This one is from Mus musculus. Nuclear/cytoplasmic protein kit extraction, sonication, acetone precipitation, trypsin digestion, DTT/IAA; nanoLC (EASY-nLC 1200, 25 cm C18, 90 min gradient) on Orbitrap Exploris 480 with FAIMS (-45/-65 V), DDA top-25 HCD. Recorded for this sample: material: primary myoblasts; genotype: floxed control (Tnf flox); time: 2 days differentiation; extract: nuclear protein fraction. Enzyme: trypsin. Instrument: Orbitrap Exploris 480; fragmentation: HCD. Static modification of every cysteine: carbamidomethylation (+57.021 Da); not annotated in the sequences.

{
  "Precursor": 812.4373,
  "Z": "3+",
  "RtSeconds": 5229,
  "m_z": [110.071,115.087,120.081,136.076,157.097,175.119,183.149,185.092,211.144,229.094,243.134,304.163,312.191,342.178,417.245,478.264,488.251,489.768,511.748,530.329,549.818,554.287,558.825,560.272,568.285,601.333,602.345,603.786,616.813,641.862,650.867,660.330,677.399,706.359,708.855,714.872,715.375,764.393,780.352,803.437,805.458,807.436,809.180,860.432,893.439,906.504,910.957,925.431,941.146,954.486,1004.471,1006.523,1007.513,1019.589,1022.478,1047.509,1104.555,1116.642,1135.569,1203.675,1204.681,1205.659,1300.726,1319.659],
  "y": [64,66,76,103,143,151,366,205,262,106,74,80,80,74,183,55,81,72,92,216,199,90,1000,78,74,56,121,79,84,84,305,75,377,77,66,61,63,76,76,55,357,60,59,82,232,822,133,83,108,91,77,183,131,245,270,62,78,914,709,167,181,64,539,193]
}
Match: LPFDKYELEPSPLTQFILER - almost certain, 99%
PTMs: none | Elemental formula: C115H175N25O33 | Calculated mass: 2434.2784 Da | Mass error: +4.8 ppm | Explained intensity: 80% | Cleavages seen: 16 of 19 | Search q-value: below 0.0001 | Protein: Integrator complex subunit 6 (Ints6, Q6PCM2) | Position in protein: 322-341
Fragment matches:
y1 175.12
y2 304.16
y3 417.25
y4 530.33
y5 677.40
y6 805.46
y7 906.50
y8 1019.59
y9 1116.64
y9(2+) 558.83
y10 1203.68
y10(2+) 602.35
y11 1300.73
y11(2+) 650.87
b2 211.14
b5 601.33
b6 764.39
b7 893.44
b8 1006.52
b9 1135.57
b9(2+) 568.29
b10(2+) 616.81
b11 1319.66
b11(2+) 660.33
b12(2+) 708.86
y9-18(2+) 549.82
y11-18(2+) 641.86
y18-17(2+) 1104.56
a2 183.15
int(PS-28) 157.10
int(PS) 185.09
int(EL) 243.13
int(PLT) 312.19
int(PFDK) 488.25
int(PFDKYE) 780.35
imm F 120.08
imm Y 136.08
y10+i 1204.68